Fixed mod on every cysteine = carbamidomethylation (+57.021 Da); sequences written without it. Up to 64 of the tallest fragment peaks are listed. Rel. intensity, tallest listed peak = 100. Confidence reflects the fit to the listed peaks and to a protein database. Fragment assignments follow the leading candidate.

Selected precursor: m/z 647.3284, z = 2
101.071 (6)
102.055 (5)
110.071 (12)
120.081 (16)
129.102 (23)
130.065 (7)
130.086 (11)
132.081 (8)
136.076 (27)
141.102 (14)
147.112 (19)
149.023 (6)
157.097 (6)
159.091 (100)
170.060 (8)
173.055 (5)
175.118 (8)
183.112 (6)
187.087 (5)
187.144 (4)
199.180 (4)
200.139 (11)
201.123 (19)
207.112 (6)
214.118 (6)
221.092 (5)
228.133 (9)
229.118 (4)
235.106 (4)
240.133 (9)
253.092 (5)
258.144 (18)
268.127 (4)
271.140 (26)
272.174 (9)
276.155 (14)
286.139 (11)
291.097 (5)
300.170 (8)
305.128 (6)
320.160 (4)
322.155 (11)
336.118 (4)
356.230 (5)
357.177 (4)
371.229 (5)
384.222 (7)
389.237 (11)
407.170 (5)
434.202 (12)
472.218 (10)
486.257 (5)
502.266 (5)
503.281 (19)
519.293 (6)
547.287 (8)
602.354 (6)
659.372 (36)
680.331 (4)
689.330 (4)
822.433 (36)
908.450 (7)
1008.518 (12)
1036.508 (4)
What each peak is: W immonium at 159.091, y6 at 659.372, y7 at 822.433, Y immonium at 136.076, internal GVN at 271.140, y1-H2O at 129.102, y1 at 147.112, internal DI-CO at 201.123, y4 at 503.281, a3 at 258.144, y2 at 276.155, y8 at 1008.518, internal YGVN at 434.202, internal NI-CO at 200.139, y1-NH3 at 130.086, y3 at 389.237, b3 at 286.139, b4 at 472.218, internal IW-CO at 272.174, internal NI at 228.133, internal IW at 300.170, internal GVNI at 384.222, internal VN at 214.118, internal GV at 157.097, y5 at 602.354, b2 at 173.055, y3-H2O at 371.229, E immonium at 102.055, internal YG at 221.092, y4-NH3 at 486.257, internal WYG at 407.170, internal NIE at 357.177, internal DI at 229.118, internal YGV at 320.160, b3-H2O at 268.127
Proposed peptide: GDIWYGVNIEK [99%]
Calculated mass: 1292.6401 Da
Intensity explained: 72%
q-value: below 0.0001
Protein's organism: Schistosoma mansoni
Neutral mass: 1292.642 Da

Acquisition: The analysed material came from Schistosoma mansoni. Sample conditions: material: male head; time: adult, 45 days after mouse infection; sex: male. Proteolysis was carried out with trypsin.